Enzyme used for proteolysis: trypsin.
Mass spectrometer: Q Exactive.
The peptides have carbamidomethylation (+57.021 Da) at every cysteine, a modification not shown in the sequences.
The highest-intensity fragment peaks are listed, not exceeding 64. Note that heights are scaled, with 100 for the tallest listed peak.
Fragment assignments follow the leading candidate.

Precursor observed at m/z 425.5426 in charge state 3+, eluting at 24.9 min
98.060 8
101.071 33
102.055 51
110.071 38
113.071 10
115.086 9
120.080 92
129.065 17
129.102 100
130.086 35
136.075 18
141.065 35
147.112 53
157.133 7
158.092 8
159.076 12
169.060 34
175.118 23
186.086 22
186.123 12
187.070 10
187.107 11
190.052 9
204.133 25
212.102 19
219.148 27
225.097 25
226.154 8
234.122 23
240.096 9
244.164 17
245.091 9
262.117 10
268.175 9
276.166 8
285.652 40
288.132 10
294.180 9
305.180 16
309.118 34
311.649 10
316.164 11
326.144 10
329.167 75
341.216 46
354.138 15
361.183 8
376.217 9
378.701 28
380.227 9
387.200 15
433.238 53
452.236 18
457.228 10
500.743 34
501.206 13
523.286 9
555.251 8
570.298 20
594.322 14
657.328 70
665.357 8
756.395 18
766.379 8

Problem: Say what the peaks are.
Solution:
y1 +K 147.112
y2 +G 204.133
y3 +T 305.180
y4 +A 376.217
y5 +G 433.238
y6 +H 570.298
y6^2 285.652
y7 +S 657.328
y7^2 329.167
y8 +V 756.395
y8^2 378.701
y9^2 +F 452.236
b2 +EG 187.070
y1-H2O 129.102
y1-NH3 130.086
y2-H2O 186.123
y2-NH3 187.107
y10-NH3^2 500.743
b2-H2O 169.060
b3-H2O 240.096
b4-H2O 354.138
b5-H2O 501.206
a1 102.055
a2 159.076
GA-CO internal 101.071
GA internal 129.065
AN-CO internal 158.092
AN internal 186.086
SH internal 225.097
NF-CO internal 234.122
NF internal 262.117
NFV internal 361.183
Imm-H 110.071
Imm-F 120.080

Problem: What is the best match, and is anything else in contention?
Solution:
1) EGANFVSHGATGK, 99%